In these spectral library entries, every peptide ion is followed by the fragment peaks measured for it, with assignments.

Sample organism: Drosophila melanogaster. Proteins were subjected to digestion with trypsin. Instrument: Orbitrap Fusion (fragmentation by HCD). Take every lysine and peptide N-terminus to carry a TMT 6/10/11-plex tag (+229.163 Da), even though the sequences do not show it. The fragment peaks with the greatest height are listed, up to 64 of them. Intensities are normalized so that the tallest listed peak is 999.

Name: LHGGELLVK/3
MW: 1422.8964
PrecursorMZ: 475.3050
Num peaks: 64
156.08 61
176.16 15
185.16 37
187.07 18 internal GE
195.09 15 internal HG
197.13 24
199.18 44 internal LL-CO
215.14 14 internal EL-CO
226.66 200
227.17 15 internal LL
230.17 256 tag ion
240.66 273 b2²⁺
243.13 37 internal EL
244.09 45 internal GGE
248.18 16
255.17 64
269.17 268 b3²⁺
283.68 29
297.68 473 b4²⁺
300.15 19 internal GEL
311.17 22
315.26 89 a1
329.24 24
331.25 20
339.73 29
343.25 252 b1
348.21 397
353.16 22
353.20 29 b5-H2O²⁺
357.18 16 internal GGEL
359.25 21 y1-NH3
361.70 17
362.20 999 b5²⁺
368.24 26
375.27 17
376.28 874 y1
381.15 44 internal HGGE
386.26 14
395.74 96
400.28 24
404.75 86
409.74 25 b6-H2O²⁺
418.74 218 b6²⁺
442.32 21
452.32 60 a2
480.31 238 b2
494.24 15
499.34 41
513.36 21
537.33 88 b3
541.39 30
566.36 20 a4
570.42 25 y3-H2O
588.43 471 y3
594.36 173 b4
598.41 80
664.35 15
695.40 229 a5
701.51 83 y4
722.39 12
723.40 690 b5
808.49 74 a6
836.48 153 b6
949.57 21 b7
Posterior probability: 99%

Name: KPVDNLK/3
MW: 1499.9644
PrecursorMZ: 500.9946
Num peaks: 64
169.13 101 internal PV-CO
173.15 39
175.16 33
176.16 71
186.15 31
188.16 57
197.13 39 internal PV
230.17 999 tag ion
247.20 90
248.18 31
280.22 757
294.22 446 b1²⁺
312.16 47 internal PVD
313.24 45
342.74 57 b2²⁺
359.25 29 y1-NH3
376.28 419 y1
378.28 210
392.28 93 b3²⁺
400.28 34
400.79 44
413.80 67
426.20 42 internal PVDN
429.30 120
430.30 161
432.31 130
449.29 29
449.79 890 b4²⁺
457.78 59 y6²⁺
473.33 80
489.36 178 y2
492.82 41
494.99 36 precursor-H2O³⁺
495.32 133 precursor-NH3³⁺
506.81 236 b5²⁺
529.35 42
539.28 31 internal PVDNL
549.36 105
559.43 104 a1
563.36 82 b6²⁺
572.36 90
586.38 43 y3-NH3
587.43 300 b1
603.40 593 y3
636.41 184
663.42 68
663.92 83
671.93 395
672.43 926
701.40 28 y4-NH3
718.43 284 y4
740.45 49
741.45 82
743.46 68
757.43 53
759.43 43
817.50 84 y5
897.53 30 y6-NH3
898.58 65 b4
914.55 693 y6
1012.62 47 b5
1184.72 51
1186.72 89
1190.74 73
Posterior probability: 99%